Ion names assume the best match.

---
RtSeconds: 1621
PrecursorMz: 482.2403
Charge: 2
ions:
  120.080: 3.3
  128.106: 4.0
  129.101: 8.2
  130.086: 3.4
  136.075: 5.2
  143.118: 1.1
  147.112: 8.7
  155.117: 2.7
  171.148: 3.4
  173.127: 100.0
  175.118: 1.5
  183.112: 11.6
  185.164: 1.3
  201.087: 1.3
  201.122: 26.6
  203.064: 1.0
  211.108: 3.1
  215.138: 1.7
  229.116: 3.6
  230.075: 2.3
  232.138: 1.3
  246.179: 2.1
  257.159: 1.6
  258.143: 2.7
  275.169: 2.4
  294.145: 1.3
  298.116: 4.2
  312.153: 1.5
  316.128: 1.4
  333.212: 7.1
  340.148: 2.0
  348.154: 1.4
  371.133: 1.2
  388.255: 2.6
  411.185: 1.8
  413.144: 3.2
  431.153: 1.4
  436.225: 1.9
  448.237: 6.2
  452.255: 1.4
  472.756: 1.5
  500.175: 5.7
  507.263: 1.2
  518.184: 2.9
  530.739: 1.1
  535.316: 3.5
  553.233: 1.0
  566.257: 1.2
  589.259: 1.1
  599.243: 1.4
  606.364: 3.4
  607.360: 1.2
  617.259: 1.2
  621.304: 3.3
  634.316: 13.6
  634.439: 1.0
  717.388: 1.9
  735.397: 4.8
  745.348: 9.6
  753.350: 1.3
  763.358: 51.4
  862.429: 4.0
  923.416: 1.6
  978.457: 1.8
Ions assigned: 147.112 [y1] | 246.179 [y2] | 333.212 [y3] | 448.237 [y4] | 634.316 [y5] | 763.358 [y6] | 862.429 [y7] | 201.122 [b2] | 129.101 [y1-H2O] | 130.086 [y1-NH3] | 745.348 [y6-H2O] | 183.112 [b2-H2O] | 312.153 [b3-H2O] | 173.127 [a2] | 203.064 [int DS] | 211.108 [int VE-H2O] | 229.116 [int VE] | 298.116 [int EW-H2O] | 316.128 [int EW] | 413.144 [int EWD-H2O] | 431.153 [int EWD] | 518.184 [int EWDS]
Sequence: TVEWDSVK - 99%
Modifications: none | Molecular formula: C43H66N10O15 | Precursor mass error: -5.0 ppm | Protein: Arf-GAP with ANK repeat and PH domain-containing protein cnt-1 (cnt-1, Q9XXH8) | Position in protein: 657-664 | Measured neutral mass: 962.466 Da | Order taken from the database: none

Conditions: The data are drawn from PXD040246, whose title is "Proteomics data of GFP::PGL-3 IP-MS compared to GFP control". Species sampled: Caenorhabditis elegans. Experimental condition: material: embryos; treatment: heat stress (26 °C); extract: GFP-Trap immunoprecipitation. Digestion of the proteins employed trypsin. The peptide ions were fragmented by HCD; the mass spectrometer was Orbitrap Exploris 480.